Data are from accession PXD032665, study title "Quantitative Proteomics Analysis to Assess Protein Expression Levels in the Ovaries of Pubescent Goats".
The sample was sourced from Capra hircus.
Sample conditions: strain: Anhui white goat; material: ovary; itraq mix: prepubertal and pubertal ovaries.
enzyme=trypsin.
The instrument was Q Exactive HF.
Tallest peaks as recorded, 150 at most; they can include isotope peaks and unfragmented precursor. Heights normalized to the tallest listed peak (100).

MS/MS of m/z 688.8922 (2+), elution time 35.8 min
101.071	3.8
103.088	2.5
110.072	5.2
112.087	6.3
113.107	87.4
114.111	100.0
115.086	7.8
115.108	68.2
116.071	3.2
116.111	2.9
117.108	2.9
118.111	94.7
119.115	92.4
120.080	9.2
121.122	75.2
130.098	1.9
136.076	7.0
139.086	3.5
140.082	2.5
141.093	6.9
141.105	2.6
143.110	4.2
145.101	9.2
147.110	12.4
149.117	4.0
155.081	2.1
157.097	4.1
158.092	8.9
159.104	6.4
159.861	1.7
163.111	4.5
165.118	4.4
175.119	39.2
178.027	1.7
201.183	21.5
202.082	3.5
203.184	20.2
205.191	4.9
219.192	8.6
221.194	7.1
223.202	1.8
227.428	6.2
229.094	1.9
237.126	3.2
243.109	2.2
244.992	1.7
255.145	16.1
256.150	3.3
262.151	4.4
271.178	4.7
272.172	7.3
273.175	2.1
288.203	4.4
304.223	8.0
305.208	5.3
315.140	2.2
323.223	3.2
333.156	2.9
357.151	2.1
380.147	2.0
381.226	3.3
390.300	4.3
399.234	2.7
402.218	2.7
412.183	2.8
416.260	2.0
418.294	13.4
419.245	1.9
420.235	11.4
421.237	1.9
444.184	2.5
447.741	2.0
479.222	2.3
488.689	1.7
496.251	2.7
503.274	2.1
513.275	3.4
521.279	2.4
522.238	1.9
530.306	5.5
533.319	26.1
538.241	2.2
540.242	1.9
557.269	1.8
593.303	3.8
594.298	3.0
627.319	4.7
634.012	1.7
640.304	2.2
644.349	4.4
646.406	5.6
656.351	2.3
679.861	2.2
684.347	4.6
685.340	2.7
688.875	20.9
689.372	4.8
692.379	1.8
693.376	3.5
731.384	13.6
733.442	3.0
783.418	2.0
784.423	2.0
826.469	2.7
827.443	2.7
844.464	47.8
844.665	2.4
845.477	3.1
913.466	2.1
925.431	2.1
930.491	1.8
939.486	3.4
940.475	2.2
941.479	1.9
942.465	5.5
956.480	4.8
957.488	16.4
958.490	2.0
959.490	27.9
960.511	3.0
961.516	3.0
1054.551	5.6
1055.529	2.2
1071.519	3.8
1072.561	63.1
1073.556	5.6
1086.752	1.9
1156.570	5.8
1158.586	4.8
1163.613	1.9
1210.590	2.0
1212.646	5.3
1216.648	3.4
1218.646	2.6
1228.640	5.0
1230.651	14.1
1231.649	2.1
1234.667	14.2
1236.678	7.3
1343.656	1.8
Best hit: (+304.21)-LDISNNQLR (99%)
Elemental formula: C51[13C]7H101N18[15N]O19 | Bonds covered: 8 of 8 | Precursor neutral mass: 1375.770 Da | Order not shown by the fragments: none
Annotated peaks:
* 175.119 = y1 +R
* 288.203 = y2 +L
* 416.260 = y3 +Q
* 530.306 = y4 +N
* 644.349 = y5 +N
* 731.384 = y6 +S
* 844.464 = y7 +I
* 959.490 = y8 +D
* 418.294 = b1 +(+304.21)-L
* 533.319 = b2 +D
* 646.406 = b3 +I
* 733.442 = b4 +S
* 158.092 = y1-NH3
* 271.178 = y2-NH3
* 399.234 = y3-NH3
* 513.275 = y4-NH3
* 627.319 = y5-NH3
* 827.443 = y7-NH3
* 942.465 = y8-NH3
* 1072.561 = b7-NH3
* 390.300 = a1
* 202.082 = int SN
* 229.094 = int NN
* 243.109 = int NQ
* 357.151 = int NNQ
* 444.184 = int SNNQ
* 101.071 = Imm-Q
* 112.087 = Imm-R-NH3
* 113.107 = reporter
* 114.111 = reporter
* 115.108 = reporter
* 116.111 = reporter
* 117.108 = reporter
* 118.111 = reporter
* 119.115 = reporter
* 121.122 = reporter
* 1073.556 = b7-NH3 M+1